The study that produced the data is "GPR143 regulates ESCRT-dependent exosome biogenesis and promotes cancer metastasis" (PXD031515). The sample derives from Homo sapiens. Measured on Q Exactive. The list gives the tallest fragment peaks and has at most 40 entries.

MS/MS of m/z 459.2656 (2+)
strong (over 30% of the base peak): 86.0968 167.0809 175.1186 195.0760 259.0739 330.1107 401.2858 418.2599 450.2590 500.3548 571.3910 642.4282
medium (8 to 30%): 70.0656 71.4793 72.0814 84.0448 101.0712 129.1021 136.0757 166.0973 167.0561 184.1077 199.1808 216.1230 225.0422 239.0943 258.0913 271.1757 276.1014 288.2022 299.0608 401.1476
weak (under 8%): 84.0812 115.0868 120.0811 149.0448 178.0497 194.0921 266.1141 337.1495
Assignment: QM[+15.9949]AAVLLR, highly likely, 90%
Mods: oxidation on M2
Observed mass: 916.517 Da
Fragment matches:
imm. V	72.0814
imm. Q-NH3	84.0448
imm. L/I	86.0968
a1	101.0712
y1	175.1186
b2-H2O	258.0913
b2-NH3	259.0739
y2-NH3	271.1757
b2	276.1014
y2	288.2022
b3-NH3	330.1107
b4-NH3	401.1476
y3	401.2858
parent-H2O^2+	450.2590
y4	500.3548
y5	571.3910
y6	642.4282